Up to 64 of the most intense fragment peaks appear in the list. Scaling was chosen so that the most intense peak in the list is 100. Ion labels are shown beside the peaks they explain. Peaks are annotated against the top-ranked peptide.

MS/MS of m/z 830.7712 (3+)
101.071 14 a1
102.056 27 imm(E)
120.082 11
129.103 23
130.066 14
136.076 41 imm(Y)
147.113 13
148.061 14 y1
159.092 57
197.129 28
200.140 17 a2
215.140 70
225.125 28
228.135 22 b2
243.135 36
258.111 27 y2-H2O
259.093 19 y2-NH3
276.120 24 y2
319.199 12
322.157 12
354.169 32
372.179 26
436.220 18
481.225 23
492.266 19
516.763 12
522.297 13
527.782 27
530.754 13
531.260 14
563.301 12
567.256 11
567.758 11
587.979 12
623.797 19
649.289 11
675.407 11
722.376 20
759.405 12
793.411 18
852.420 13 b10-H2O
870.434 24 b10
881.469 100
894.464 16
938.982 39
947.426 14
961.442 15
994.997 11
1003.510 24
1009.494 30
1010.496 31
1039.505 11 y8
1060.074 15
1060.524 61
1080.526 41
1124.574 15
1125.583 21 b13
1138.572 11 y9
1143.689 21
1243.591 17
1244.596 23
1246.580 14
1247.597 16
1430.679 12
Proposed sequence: QVATAVGDGALAAVQVEKYLTEQE (0.90)
Bond coverage: 7 of 23 | Neutral mass: 2489.292 Da | Residues whose order the peaks leave open: Q1-V2, A3-A10, L11-A13, V14-Q15, E17-E22
Probable second peptide in the scan: IPENPHDSAVWYADTAAEFEVK/3 at m/z 830.40, with 147.113 [y1], 522.297 [y4], 722.376 [y6], 793.411 [y7], 894.464 [y8], 961.442 [b9], 1009.494 [y9], 1080.526 [y10], 1243.591 [y11]

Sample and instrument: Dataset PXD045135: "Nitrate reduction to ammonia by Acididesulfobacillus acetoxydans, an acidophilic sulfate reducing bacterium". The sample under study is from Acididesulfobacillus acetoxydans. Conditions of this sample: strain: DSM 29876; material: cells; medium: anoxic basal medium with glycerol and yeast extract; time: mid-exponential phase; treatment: nitrate as electron acceptor (20 mM nitrate). Proteins were cut into peptides with trypsin. Mass spectrometer Orbitrap Exploris 480, fragmentation HCD.